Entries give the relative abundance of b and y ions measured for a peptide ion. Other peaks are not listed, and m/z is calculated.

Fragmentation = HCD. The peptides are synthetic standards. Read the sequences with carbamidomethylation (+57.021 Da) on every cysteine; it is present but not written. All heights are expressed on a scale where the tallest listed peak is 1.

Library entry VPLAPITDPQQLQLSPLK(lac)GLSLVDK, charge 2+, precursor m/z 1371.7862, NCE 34
mz: 147.113, y: 0.09, ion: y1
mz: 197.128, y: 0.32, ion: b2
mz: 262.140, y: 0.27, ion: y2
mz: 310.213, y: 0.35, ion: b3
mz: 361.208, y: 0.20, ion: y3
mz: 381.250, y: 0.77, ion: b4
mz: 474.292, y: 0.17, ion: y4
mz: 478.302, y: 0.15, ion: b5
mz: 561.324, y: 0.45, ion: y5
mz: 591.386, y: 0.17, ion: b6
mz: 674.408, y: 0.12, ion: y6
mz: 692.434, y: 0.02, ion: b7
mz: 731.430, y: 0.59, ion: y7
mz: 807.461, y: 0.44, ion: b8
mz: 931.546, y: 0.30, ion: y8
mz: 968.559, y: 0.13, ion: y17(2+)
mz: 1032.572, y: 0.07, ion: b10
mz: 1044.630, y: 0.06, ion: y9
mz: 1091.628, y: 0.02, ion: b20(2+)
mz: 1141.683, y: 1.00, ion: y10
mz: 1160.631, y: 0.08, ion: b11
mz: 1181.665, y: 0.09, ion: y21(2+)
mz: 1217.184, y: 0.03, ion: y22(2+)
mz: 1228.715, y: 0.66, ion: y11
mz: 1273.715, y: 0.08, ion: b12
mz: 1273.726, y: 0.08, ion: y23(2+)
mz: 1341.799, y: 0.35, ion: y12
mz: 1401.774, y: 0.05, ion: b13
mz: 1469.857, y: 0.24, ion: y13
mz: 1514.858, y: 0.04, ion: b14
mz: 1582.941, y: 0.22, ion: y14
mz: 1601.890, y: 0.03, ion: b15
mz: 1711.000, y: 0.10, ion: y15
mz: 1936.111, y: 0.42, ion: y17

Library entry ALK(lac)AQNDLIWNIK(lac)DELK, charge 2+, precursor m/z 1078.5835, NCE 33
mz: 147.113, y: 0.15, ion: y1
mz: 185.128, y: 0.13, ion: b2
mz: 260.197, y: 0.11, ion: y2
mz: 385.245, y: 0.96, ion: b3
mz: 389.239, y: 0.07, ion: y3
mz: 456.282, y: 0.17, ion: b4
mz: 504.266, y: 0.27, ion: y4
mz: 584.340, y: 0.06, ion: b5
mz: 704.383, y: 0.57, ion: y5
mz: 813.410, y: 0.07, ion: b7
mz: 817.467, y: 0.24, ion: y6
mz: 926.494, y: 0.04, ion: b8
mz: 931.509, y: 0.49, ion: y7
mz: 1117.589, y: 1.00, ion: y8
mz: 1230.673, y: 0.36, ion: y9
mz: 1343.757, y: 0.20, ion: y10
mz: 1458.784, y: 0.15, ion: y11
mz: 1572.827, y: 0.20, ion: y12
mz: 1700.885, y: 0.09, ion: y13
mz: 1771.922, y: 0.17, ion: y14

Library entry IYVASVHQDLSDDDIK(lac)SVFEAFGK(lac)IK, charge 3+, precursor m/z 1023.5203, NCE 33
mz: 147.113, y: 0.29, ion: y1
mz: 260.197, y: 0.32, ion: y2
mz: 277.155, y: 0.36, ion: b2
mz: 376.223, y: 0.09, ion: b3
mz: 447.260, y: 0.06, ion: b4
mz: 460.313, y: 0.13, ion: y3
mz: 517.334, y: 0.39, ion: y4
mz: 664.403, y: 0.31, ion: y5
mz: 722.341, y: 0.05, ion: b13(2+)
mz: 735.440, y: 0.44, ion: y6
mz: 770.420, y: 0.10, ion: b7
mz: 779.855, y: 0.14, ion: b14(2+)
mz: 864.483, y: 0.39, ion: y7
mz: 898.478, y: 0.09, ion: b8
mz: 1011.551, y: 1.00, ion: y8
mz: 1013.505, y: 0.16, ion: b9
mz: 1110.619, y: 0.30, ion: y9
mz: 1126.589, y: 0.22, ion: b10
mz: 1197.651, y: 0.71, ion: y10
mz: 1213.621, y: 0.12, ion: b11
mz: 1328.648, y: 0.07, ion: b12
mz: 1397.767, y: 0.36, ion: y11
mz: 1558.702, y: 0.59, ion: b14
mz: 1671.786, y: 0.35, ion: b15
mz: 1871.902, y: 0.08, ion: b16

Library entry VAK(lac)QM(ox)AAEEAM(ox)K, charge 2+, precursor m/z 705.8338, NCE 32
mz: 147.113, y: 0.27, ion: y1
mz: 171.113, y: 0.23, ion: b2
mz: 294.148, y: 0.14, ion: y2
mz: 365.185, y: 0.26, ion: y3
mz: 371.229, y: 1.00, ion: b3
mz: 394.702, y: 0.03, ion: b7(2+)
mz: 494.228, y: 0.27, ion: y4
mz: 620.781, y: 0.31, ion: y10(2+)
mz: 623.271, y: 0.29, ion: y5
mz: 656.300, y: 0.03, ion: y11(2+)
mz: 694.308, y: 0.28, ion: y6
mz: 717.360, y: 0.10, ion: b6
mz: 765.345, y: 0.22, ion: y7
mz: 912.380, y: 0.38, ion: y8
mz: 917.440, y: 0.01, ion: b8
mz: 1040.439, y: 0.23, ion: y9

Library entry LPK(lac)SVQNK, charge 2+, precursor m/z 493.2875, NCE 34
mz: 147.113, y: 0.09, ion: y1
mz: 211.144, y: 0.03, ion: b2
mz: 261.156, y: 0.11, ion: y2
mz: 299.184, y: 0.01, ion: b5(2+)
mz: 388.219, y: 0.02, ion: y6(2+)
mz: 389.214, y: 0.05, ion: y3
mz: 411.260, y: 0.09, ion: b3
mz: 436.745, y: 1.00, ion: y7(2+)
mz: 488.283, y: 0.04, ion: y4
mz: 498.292, y: 0.02, ion: b4
mz: 575.315, y: 0.23, ion: y5
mz: 597.361, y: 0.02, ion: b5
mz: 725.419, y: 0.02, ion: b6
mz: 775.431, y: 0.22, ion: y6
mz: 839.462, y: 0.01, ion: b7
mz: 872.484, y: 0.17, ion: y7

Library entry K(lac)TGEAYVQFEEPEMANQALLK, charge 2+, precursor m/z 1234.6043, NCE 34
mz: 147.113, y: 0.16, ion: y1
mz: 260.197, y: 0.17, ion: y2
mz: 302.171, y: 0.43, ion: b2
mz: 359.193, y: 0.14, ion: b3
mz: 488.235, y: 0.21, ion: b4
mz: 559.272, y: 0.18, ion: b5
mz: 686.420, y: 0.32, ion: y6
mz: 722.336, y: 0.17, ion: b6
mz: 757.457, y: 0.25, ion: y7
mz: 888.497, y: 0.19, ion: y8
mz: 949.463, y: 0.13, ion: b8
mz: 1114.593, y: 1.00, ion: y10
mz: 1243.635, y: 0.29, ion: y11
mz: 1372.678, y: 0.29, ion: y12
mz: 1519.746, y: 0.19, ion: y13
mz: 1647.805, y: 0.14, ion: y14

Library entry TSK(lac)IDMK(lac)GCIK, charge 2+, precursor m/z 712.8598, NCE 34
mz: 147.113, y: 1.00, ion: y1
mz: 260.197, y: 0.36, ion: y2
mz: 389.203, y: 0.41, ion: b3
mz: 923.432, y: 0.37, ion: y7

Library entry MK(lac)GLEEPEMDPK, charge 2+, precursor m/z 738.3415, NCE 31
mz: 147.113, y: 0.20, ion: y1
mz: 244.166, y: 1.00, ion: y2
mz: 332.164, y: 0.50, ion: b2
mz: 359.193, y: 0.14, ion: y3
mz: 380.681, y: 0.01, ion: b6(2+)
mz: 389.185, y: 0.45, ion: b3
mz: 490.233, y: 0.13, ion: y4
mz: 493.729, y: 0.01, ion: b8(2+)
mz: 502.269, y: 0.11, ion: b4
mz: 619.276, y: 0.02, ion: y5
mz: 631.312, y: 0.06, ion: b5
mz: 672.821, y: 0.04, ion: y11(2+)
mz: 716.328, y: 0.46, ion: y6
mz: 760.355, y: 0.05, ion: b6
mz: 845.371, y: 0.10, ion: y7
mz: 974.414, y: 0.27, ion: y8
mz: 986.450, y: 0.02, ion: b8
mz: 1087.498, y: 0.05, ion: y9
mz: 1144.519, y: 0.63, ion: y10
mz: 1232.517, y: 0.03, ion: b10
mz: 1344.635, y: 0.01, ion: y11

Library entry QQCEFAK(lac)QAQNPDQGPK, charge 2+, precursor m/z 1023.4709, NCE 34
mz: 147.113, y: 0.06, ion: y1
mz: 244.166, y: 0.15, ion: y2
mz: 257.124, y: 0.19, ion: b2
mz: 301.187, y: 0.33, ion: y3
mz: 429.246, y: 0.39, ion: y4
mz: 544.273, y: 0.08, ion: y5
mz: 641.325, y: 1.00, ion: y6
mz: 755.368, y: 0.38, ion: y7
mz: 883.427, y: 0.16, ion: y8
mz: 954.464, y: 0.52, ion: y9
mz: 1082.522, y: 0.29, ion: y10
mz: 1282.639, y: 0.26, ion: y11
mz: 1353.676, y: 0.15, ion: y12
mz: 1500.744, y: 0.10, ion: y13
mz: 1629.787, y: 0.04, ion: y14